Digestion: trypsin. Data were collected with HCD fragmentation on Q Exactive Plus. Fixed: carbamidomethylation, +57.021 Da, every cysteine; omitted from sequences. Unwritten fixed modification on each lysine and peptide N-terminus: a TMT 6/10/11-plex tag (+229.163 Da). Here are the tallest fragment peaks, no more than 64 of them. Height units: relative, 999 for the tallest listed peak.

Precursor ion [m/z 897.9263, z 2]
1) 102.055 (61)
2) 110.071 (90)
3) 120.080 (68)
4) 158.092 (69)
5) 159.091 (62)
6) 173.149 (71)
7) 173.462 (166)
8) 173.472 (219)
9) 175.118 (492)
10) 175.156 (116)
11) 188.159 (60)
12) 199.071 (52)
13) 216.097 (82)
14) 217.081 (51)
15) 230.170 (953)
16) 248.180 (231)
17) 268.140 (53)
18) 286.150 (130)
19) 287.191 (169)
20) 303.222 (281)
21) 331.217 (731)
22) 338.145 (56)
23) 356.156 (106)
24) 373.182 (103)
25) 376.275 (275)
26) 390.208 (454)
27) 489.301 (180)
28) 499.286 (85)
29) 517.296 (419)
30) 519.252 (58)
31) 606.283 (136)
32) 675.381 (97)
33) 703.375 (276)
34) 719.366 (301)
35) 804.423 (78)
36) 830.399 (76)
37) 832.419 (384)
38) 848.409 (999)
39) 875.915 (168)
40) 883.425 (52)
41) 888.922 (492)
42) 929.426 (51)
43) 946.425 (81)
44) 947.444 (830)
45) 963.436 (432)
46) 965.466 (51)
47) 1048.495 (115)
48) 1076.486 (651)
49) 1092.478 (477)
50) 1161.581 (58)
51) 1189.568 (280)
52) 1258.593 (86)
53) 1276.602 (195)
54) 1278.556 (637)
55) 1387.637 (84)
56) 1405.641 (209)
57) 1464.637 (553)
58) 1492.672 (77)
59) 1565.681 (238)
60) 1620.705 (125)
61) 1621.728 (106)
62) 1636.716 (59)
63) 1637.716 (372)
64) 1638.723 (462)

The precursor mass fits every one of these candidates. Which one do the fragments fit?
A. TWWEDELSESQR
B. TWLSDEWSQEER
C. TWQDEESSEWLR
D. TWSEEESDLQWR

The answer is TWWEDELSESQR, option A.

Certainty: 99%
Peak identities:
- 175.118: y1 +R
- 390.208: y3 +SQ
- 519.252: y4 +E
- 606.283: y5 +S
- 719.366: y6 +L
- 848.409: y7 +E
- 963.436: y8 +D
- 1092.478: y9 +E
- 1278.556: y10 +W
- 1464.637: y11 +W
- 331.217: b1 +T
- 517.296: b2 +W
- 703.375: b3 +W
- 832.419: b4 +E
- 947.444: b5 +D
- 1076.486: b6 +E
- 1189.568: b7 +L
- 1276.602: b8 +S
- 1405.641: b9 +E
- 1492.672: b10 +S
- 158.092: y1-NH3
- 286.150: y2-NH3
- 373.182: y3-NH3
- 830.399: y7-H2O
- 499.286: b2-H2O
- 929.426: b5-H2O
- 1258.593: b8-H2O
- 1387.637: b9-H2O
- 303.222: a1
- 489.301: a2
- 675.381: a3
- 804.423: a4
- 1048.495: a6
- 1161.581: a7
- 888.922: precursor-H2O(2+)
- 199.071: int(SE-H2O)
- 216.097: int(SQ)
- 217.081: int(SE)
- 102.055: Imm-E
- 159.091: Imm-W
- 230.170: whole tag